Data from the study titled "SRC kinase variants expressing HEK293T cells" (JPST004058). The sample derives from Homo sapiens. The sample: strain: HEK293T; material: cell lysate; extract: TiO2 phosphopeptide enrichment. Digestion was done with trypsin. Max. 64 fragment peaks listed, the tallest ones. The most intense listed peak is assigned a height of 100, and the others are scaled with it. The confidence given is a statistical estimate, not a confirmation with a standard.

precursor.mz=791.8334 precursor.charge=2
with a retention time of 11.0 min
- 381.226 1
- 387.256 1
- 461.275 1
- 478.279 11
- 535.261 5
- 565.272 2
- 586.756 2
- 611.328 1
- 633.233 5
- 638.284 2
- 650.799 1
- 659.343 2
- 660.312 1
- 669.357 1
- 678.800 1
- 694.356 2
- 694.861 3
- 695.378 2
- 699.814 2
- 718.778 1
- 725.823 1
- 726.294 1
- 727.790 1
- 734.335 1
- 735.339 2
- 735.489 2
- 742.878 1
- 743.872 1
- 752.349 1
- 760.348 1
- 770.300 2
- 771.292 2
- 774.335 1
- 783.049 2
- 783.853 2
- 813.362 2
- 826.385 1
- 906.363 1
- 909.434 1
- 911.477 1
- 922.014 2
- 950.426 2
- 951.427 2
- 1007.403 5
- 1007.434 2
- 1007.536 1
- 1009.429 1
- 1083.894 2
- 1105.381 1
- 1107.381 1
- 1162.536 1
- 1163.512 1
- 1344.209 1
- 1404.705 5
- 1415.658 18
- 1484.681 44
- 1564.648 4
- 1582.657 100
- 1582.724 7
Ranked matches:
1. S[+79.9663]PRPDHPGT[+79.9663]PPHK (very strong, 99%)
Chemical formula: C62H97N21O24P2
Theoretical neutral mass: 1581.6491 Da
Precursor error: +2.0 ppm
Intensity explained: 58%
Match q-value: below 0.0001
Protein's organism: Homo sapiens
Precursor neutral mass: 1581.652 Da
Order not fixed by the main ion series: P2-D5, P7-T9, P11-H12
Fragment ions: 381.226 y3+ | 478.279 y4+ | 535.261 b5-H3PO4+ | 633.233 b5+ | 650.799 y11-H2O++ | 659.343 y12-H3PO4++ | 699.814 y12-NH3++ | 718.778 b12++ | 770.300 b6+ | 813.362 y7+ | 826.385 b8-H3PO4+ | 906.363 b8-H2O+ | 950.426 y8+ | 951.427 y8+ 13C | 1007.403 b9-H3PO4+ | 1105.381 b9+ | 1415.658 y12+ | 1582.657 p+